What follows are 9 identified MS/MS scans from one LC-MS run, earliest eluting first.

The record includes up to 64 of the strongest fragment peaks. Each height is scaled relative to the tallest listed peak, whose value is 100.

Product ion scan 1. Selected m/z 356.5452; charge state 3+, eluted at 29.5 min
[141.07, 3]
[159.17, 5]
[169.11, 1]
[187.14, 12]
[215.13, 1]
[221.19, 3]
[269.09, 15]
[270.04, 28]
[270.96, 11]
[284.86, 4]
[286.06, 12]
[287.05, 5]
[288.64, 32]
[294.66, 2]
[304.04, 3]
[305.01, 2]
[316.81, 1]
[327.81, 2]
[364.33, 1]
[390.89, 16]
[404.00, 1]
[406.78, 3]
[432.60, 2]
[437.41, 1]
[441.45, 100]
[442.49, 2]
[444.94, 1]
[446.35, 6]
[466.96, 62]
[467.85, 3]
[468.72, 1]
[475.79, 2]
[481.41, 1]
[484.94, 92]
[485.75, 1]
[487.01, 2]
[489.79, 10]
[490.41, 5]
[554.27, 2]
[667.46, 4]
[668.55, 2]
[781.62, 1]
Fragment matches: y_2+ = 304.04; y_3++ = 221.19; y_4+ = 554.27; y_5+ = 667.46; y_6++ = 390.89; y_7+++ = 294.66; y_8++ = 484.94; b_2+ = 187.14; y_2-H2O+ = 286.06; y_8-H2O++ = 475.79; b_3-H2O+ = 270.04; a_2+ = 159.17; y_4-H2O++ or y_4-NH3++ = 269.09; y_7++ or y_3+ = 441.45; y_5+ isotope = 668.55
Hits:
1. VSTILLHER (99%)
Precursor error: +0.3 ppm | Explained intensity: 64% | Bonds covered: 7 of 8 | Precursor neutral mass: 1066.614 Da

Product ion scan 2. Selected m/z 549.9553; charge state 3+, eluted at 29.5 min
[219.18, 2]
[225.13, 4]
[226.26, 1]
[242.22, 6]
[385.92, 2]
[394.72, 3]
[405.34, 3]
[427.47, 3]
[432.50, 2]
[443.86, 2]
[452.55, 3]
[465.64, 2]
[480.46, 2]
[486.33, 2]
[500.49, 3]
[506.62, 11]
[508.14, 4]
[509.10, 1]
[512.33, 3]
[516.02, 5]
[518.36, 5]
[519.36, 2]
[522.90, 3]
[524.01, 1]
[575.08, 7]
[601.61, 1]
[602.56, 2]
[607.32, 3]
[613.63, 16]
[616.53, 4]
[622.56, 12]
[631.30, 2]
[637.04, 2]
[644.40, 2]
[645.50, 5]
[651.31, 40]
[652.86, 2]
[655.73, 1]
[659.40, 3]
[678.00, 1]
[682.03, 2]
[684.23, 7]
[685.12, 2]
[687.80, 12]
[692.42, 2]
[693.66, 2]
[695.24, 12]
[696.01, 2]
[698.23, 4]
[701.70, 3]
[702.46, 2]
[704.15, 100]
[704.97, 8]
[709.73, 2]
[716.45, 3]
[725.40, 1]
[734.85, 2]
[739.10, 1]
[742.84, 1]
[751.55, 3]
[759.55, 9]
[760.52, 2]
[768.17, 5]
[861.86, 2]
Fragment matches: y_6+ = 716.45; y_7++ = 427.47; y_10++ = 622.56; y_11++ = 704.15; b_2+ = 242.22; b_3+ = 405.34; b_10++ = 645.50; b_12++ = 751.55; b_2-NH3+ = 225.13; y_12-H2O+++ or y_12-NH3+++ = 506.62; y_10-H2O++ or y_10-NH3++ = 613.63; y_11-H2O++ or y_11-NH3++ = 695.24
Hits:
1. LQYFKDHNNEIVK (99%)
Precursor error: +1.5 ppm | Explained intensity: 48% | Bonds covered: 6 of 12 | Precursor neutral mass: 1646.844 Da

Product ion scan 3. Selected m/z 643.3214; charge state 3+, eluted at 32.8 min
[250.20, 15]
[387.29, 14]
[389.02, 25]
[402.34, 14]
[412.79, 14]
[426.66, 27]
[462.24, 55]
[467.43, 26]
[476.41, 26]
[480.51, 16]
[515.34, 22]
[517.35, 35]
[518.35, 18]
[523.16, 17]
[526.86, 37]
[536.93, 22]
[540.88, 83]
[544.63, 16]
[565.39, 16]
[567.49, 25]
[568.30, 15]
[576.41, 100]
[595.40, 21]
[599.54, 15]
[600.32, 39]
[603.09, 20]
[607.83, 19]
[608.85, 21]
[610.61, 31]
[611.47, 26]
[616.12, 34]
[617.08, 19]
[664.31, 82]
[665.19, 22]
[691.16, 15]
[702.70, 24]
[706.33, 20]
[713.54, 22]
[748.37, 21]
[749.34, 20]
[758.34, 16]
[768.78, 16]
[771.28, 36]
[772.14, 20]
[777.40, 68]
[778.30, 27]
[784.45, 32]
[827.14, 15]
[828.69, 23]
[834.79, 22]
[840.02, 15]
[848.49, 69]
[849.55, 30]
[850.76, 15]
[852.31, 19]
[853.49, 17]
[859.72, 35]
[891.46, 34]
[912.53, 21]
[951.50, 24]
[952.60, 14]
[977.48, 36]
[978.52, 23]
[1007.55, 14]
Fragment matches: y_4+ = 517.35; y_5+ = 664.31; y_6+ = 777.40; y_7+ = 848.49; y_8+ = 977.48; b_4+ = 387.29; b_8+ = 852.31; b_8++ = 426.66; b_9+ = 951.50; b_9++ = 476.41; b_10++ = 540.88; b_11++ = 576.41; b_15++ = 834.79; b_16++ = 891.46; b_13++ or b_7-NH3+ = 706.33; y_13++ or b_14++ = 771.28; y_5+ isotope = 665.19; y_6+ isotope = 778.30; y_7+ isotope = 849.55; b_9+ isotope = 952.60; y_8+ isotope = 978.52
Hits:
1. SGNQHKAEVEAIM[Oxidation]EQLK (99%)
Precursor error: -2.4 ppm | Explained intensity: 46% | Bonds covered: 9 of 16 | Precursor neutral mass: 1926.942 Da

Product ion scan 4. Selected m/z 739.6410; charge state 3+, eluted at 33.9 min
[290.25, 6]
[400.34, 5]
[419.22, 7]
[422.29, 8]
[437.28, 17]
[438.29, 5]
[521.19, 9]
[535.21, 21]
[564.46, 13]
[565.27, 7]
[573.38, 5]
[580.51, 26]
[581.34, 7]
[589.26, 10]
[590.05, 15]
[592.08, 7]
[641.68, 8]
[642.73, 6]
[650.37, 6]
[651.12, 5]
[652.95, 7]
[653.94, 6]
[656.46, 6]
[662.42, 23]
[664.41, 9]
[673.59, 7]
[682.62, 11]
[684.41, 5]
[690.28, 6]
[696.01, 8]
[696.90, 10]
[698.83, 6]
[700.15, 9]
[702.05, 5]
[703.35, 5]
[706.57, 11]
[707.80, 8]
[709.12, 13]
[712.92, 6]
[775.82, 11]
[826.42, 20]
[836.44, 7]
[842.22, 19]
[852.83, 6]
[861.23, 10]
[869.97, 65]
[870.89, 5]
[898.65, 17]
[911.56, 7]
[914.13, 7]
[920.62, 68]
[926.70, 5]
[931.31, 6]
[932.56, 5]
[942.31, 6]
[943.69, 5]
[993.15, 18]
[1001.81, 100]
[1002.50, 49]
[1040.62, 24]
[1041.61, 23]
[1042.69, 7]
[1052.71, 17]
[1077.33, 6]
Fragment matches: y_3+ = 422.29; y_4+ = 535.21; y_5+ = 664.41; y_7+ = 836.44; y_13++ = 775.82; y_14++ = 826.42; y_15++ = 869.97; y_15+++ = 580.51; y_16++ = 920.62; y_17++ = 1001.81; y_18++ = 1052.71; b_15++ = 842.22; b_16++ = 898.65; y_6-H2O+ = 703.35
Hits:
1. LTYTSTDEHDAM[Oxidation]DGELSC[Carbamidomethyl]R (99%)
Precursor error: +0.6 ppm | Explained intensity: 45% | Bonds covered: 10 of 18 | Precursor neutral mass: 2215.901 Da

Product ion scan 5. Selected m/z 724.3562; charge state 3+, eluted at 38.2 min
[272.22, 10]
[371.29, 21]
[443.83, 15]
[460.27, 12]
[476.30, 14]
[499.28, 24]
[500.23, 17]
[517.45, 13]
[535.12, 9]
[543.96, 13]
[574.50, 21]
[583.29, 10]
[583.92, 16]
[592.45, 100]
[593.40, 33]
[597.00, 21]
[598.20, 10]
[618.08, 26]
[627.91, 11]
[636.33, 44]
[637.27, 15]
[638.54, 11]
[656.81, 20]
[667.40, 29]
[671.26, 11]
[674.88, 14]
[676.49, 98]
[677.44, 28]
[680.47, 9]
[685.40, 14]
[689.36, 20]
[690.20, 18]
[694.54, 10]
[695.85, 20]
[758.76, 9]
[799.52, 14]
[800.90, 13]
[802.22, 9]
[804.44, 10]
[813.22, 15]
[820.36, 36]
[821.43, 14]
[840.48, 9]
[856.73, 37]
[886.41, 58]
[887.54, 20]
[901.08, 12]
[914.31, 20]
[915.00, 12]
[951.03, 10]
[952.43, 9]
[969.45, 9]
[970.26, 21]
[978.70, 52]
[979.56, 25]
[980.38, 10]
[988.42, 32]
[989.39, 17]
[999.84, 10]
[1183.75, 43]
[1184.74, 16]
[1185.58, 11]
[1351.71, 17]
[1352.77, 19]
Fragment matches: y_2+ = 272.22; y_3+ = 371.29; y_4+ = 499.28; y_5+ = 636.33; y_6+ = 799.52; y_7+ = 886.41; y_7++ = 443.83; y_9++ = 543.96; y_10+ = 1183.75; y_10++ = 592.45; y_11++ = 627.91; y_12+ = 1351.71; y_12++ = 676.49; y_14++ = 813.22; y_15++ = 856.73; y_17++ = 978.70; b_4+ = 460.27; b_7+ = 820.36; b_9+ = 988.42; b_16++ = 901.08; y_5+ isotope = 637.27; b_7+ isotope = 821.43; y_7+ isotope = 887.54; b_9+ isotope = 989.39; y_10+ isotope = 1184.74
Hits:
1. SKEDSC[Carbamidomethyl]LPAPSISYHQVPR (99%)
Precursor error: -0.4 ppm | Explained intensity: 55% | Bonds covered: 13 of 18 | Precursor neutral mass: 2170.047 Da

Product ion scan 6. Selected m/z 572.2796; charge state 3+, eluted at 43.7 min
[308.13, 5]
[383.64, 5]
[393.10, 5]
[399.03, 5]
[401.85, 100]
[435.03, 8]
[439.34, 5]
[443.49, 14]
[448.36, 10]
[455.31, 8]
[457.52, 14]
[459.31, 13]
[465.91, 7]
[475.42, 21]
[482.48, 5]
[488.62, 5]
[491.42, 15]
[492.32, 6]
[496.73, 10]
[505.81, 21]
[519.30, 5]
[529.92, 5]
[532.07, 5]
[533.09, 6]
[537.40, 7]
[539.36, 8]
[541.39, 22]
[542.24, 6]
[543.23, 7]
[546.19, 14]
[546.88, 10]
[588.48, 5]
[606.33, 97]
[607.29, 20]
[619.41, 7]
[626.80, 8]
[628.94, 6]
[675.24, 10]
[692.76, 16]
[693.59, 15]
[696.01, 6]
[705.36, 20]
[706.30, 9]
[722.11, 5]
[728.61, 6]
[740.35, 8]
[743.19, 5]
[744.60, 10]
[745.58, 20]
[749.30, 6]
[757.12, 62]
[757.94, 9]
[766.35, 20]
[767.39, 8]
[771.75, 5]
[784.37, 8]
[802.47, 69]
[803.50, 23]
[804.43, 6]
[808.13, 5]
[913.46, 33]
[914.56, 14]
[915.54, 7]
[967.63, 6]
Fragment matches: y_4+ = 491.42; y_6+ = 705.36; y_7+ = 802.47; y_7++ = 401.85; y_8++ = 475.42; y_10++ = 628.94; y_12++ = 692.76; b_5+ = 459.31; b_7+ = 766.35; b_7++ = 383.64; b_8+ = 913.46; b_8++ = 457.52; b_9++ = 505.81; b_8-H2O++ = 448.36; b_9-H2O++ = 496.73; y_5+ or b_6+ = 606.33; y_4+ isotope = 492.32; y_6+ isotope = 706.30; b_7+ isotope = 767.39; y_7+ isotope = 803.50; b_8+ isotope = 914.56
Hits:
1. KTTGAFC[Carbamidomethyl]FPVDSQTR (99%)
Precursor error: +1.5 ppm | Explained intensity: 57% | Bonds covered: 6 of 14 | Precursor neutral mass: 1713.817 Da

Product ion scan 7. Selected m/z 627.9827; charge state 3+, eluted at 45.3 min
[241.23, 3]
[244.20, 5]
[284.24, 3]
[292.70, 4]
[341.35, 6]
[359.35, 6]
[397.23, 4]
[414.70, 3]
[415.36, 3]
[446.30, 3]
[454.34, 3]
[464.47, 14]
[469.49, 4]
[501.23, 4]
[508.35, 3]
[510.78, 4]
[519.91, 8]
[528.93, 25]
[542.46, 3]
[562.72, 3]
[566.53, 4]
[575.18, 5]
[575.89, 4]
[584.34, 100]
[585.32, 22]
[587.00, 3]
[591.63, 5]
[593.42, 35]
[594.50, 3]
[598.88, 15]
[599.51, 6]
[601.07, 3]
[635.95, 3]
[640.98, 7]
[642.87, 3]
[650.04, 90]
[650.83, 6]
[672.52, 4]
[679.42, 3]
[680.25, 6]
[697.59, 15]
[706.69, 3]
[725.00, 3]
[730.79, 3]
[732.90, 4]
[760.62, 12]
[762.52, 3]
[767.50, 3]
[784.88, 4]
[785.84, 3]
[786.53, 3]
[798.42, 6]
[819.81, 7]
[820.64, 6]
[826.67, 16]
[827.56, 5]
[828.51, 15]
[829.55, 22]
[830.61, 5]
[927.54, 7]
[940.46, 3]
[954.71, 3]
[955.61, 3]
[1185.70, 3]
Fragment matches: y_5+ = 584.34; y_6+ = 697.59; y_7+ = 826.67; y_8+ = 955.61; b_7+ = 828.51; b_8+ = 927.54; b_8++ = 464.47; b_9++ = 528.93; b_10+ = 1185.70; b_10++ = 593.42; b_11++ = 650.04; y_5+ isotope = 585.32; y_7+ isotope = 827.56
Hits:
1. TTRPWGEVEELPQDPK (99%)
Precursor error: -0.3 ppm | Explained intensity: 59% | Bonds covered: 5 of 15 | Precursor neutral mass: 1880.926 Da

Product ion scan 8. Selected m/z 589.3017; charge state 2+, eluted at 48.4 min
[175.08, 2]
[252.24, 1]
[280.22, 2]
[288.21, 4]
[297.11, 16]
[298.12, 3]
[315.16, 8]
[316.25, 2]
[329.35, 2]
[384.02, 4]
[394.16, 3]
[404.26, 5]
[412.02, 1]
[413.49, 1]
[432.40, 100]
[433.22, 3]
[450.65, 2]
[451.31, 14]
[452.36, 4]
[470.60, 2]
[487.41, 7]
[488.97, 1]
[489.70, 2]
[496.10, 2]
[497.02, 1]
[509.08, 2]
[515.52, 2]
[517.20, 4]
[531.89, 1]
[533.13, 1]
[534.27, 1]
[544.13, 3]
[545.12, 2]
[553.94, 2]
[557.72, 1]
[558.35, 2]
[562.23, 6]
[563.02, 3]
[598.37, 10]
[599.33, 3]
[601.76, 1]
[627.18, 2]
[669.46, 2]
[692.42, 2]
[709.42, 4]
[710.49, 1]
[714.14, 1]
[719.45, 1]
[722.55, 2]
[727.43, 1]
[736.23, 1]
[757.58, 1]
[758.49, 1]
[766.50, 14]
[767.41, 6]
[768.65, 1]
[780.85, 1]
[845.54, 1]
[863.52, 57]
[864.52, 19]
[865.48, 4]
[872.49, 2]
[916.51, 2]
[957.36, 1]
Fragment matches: y_1+ = 175.08; y_2+ = 288.21; y_3+ = 451.31; y_4+ = 598.37; y_6+ = 766.50; y_7+ = 863.52; y_7++ = 432.40; b_3+ = 315.16; b_3-H2O+ = 297.11; b_4-H2O+ = 394.16; b_6-H2O+ = 562.23; b_7-H2O+ = 709.42; b_8-H2O+ = 872.49; y_3+ isotope = 452.36; y_4+ isotope = 599.33; b_7-H2O+ isotope = 710.49; y_6+ isotope = 767.41; y_7+ isotope = 864.52
Hits:
1. EGQPPAFYLR (99%)
Precursor error: -3.3 ppm | Explained intensity: 75% | Bonds covered: 6 of 9 | Precursor neutral mass: 1176.589 Da

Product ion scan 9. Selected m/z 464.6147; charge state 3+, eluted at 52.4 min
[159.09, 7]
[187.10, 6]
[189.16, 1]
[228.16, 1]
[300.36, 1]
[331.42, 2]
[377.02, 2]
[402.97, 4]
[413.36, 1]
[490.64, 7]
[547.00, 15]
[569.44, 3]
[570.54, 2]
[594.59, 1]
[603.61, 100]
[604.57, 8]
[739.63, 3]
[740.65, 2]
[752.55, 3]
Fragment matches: y_6+ = 752.55; y_6++ = 377.02; y_8++ = 490.64; y_9++ = 547.00; y_10++ = 603.61; y_10+++ = 402.97; b_2+ = 187.10; b_4+ = 413.36; a_2+ = 159.09
Hits:
1. SVLLVKPTFPYK (90%)
Precursor error: -0.1 ppm | Explained intensity: 86% | Bonds covered: 4 of 11 | Precursor neutral mass: 1390.822 Da

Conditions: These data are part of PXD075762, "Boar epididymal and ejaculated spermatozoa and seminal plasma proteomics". The sample was prepared from Sus scrofa domesticus. The study characterises the proteomes of boar epididymal spermatozoa, ejaculated spermatozoa and seminal plasma to identify seminal plasma proteins bound to ejaculated sperm. Pooled samples from several boars were separated by SDS-PAGE into 20 gel bands each, and each band was analysed by nanoLC-MS/MS, in technical triplicate for the sperm samples. Protease: trypsin. MS2 spectra: CID, acquired on LTQ Orbitrap Velos. Fragments were measured at unit resolution, so match them within 0.5 m/z.